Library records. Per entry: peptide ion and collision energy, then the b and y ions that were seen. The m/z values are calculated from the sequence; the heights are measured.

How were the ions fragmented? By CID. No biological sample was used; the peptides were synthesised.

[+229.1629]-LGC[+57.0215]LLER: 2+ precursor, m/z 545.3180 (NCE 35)
175.119|22.00% [y1+] 304.162|3.00% [y2+] 343.254|13.00% [b1+] 400.276|10.00% [b2+] 417.246|5.00% [y3+]
530.330|4.00% [y4+] 560.306|24.00% [b3+] 673.390|64.01% [b4+] 690.360|6.00% [y5+] 747.382|54.98% [y6+]
786.474|60.01% [b5+] 915.517|100.00% [b6+]

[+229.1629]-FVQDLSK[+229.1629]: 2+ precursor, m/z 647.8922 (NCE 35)
376.276|20.00% [y1+] 377.239|40.99% [b1+] 463.308|18.99% [y2+] 476.307|30.00% [b2+] 576.392|99.02% [y3+]
604.366|20.00% [b3+] 691.419|25.00% [y4+] 719.393|100.00% [b4+] 819.477|30.00% [y5+] 832.477|12.00% [b5+]
918.546|41.99% [y6+] 919.509|24.00% [b6+]

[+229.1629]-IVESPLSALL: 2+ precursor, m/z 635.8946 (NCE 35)
245.186|32.26% [y2+] 316.223|2.15% [y3+] 343.254|3.23% [b1+] 403.255|3.23% [y4+] 442.323|4.30% [b2+]
571.365|100.00% [b3+] 613.392|10.75% [y6+] 658.397|10.75% [b4+] 700.424|4.30% [y7+] 829.467|1.08% [y8+]
868.534|8.60% [b6+] 928.535|1.08% [y9+] 955.566|5.37% [b7+] 1026.603|85.98% [b8+]

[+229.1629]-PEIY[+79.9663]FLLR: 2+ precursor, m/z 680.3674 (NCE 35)
274.681|2.00% [y4++] 288.203|18.99% [y2+] 327.223|2.00% [b1+] 396.196|2.00% [y5++] 401.287|6.00% [y3+]
452.738|7.00% [y6++] 456.266|56.01% [b2+] 517.260|6.00% [y7++] 548.355|15.00% [y4+] 569.350|27.00% [b3+]
791.385|31.01% [y5+] 812.379|37.99% [b4+] 904.469|56.98% [y6+] 959.448|52.00% [b5+] 1033.512|4.00% [y7+]
1072.532|89.01% [b6+] 1185.616|100.00% [b7+]

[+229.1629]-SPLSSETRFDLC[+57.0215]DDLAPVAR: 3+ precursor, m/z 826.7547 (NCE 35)
317.202|11.00% [b1+] 442.277|9.00% [y4+] 513.314|6.00% [y5+] 527.339|6.00% [b3+] 544.301|5.00% [b8++]
614.371|6.00% [b4+] 617.835|3.00% [b9++] 626.398|68.02% [y6+] 675.349|42.99% [b10++] 696.335|2.00% [y12++]
701.403|11.00% [b5+] 731.891|7.00% [b11++] 741.425|43.99% [y7+] 774.385|5.00% [y13++] 811.906|18.01% [b12++]
830.446|9.00% [b6+] 856.452|7.00% [y8+] 869.419|62.01% [b13++] 889.431|2.00% [y15++] 926.933|100.00% [b14++]
931.493|7.00% [b7+] 932.947|4.00% [y16++] 976.463|6.00% [y17++] 983.475|13.00% [b15++] 1016.483|6.00% [y9+]
1018.993|37.01% [b16++] 1033.005|7.00% [y18++] 1067.520|3.00% [b17++] 1081.531|50.98% [y19++] 1087.594|2.00% [b8+]
1117.054|8.00% [b18++] 1129.567|32.01% [y10+] 1152.573|14.00% [b19++] 1244.594|5.00% [y11+] 1349.690|1.00% [b10+]
1391.662|4.00% [y12+]

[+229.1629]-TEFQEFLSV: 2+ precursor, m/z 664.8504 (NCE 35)
205.118|20.00% [y2+] 318.202|13.33% [y3+] 465.271|13.33% [y4+] 594.313|20.00% [y5+] 735.387|13.33% [b4+]
864.430|60.01% [b5+] 1011.498|93.33% [b6+] 1124.583|100.00% [b7+]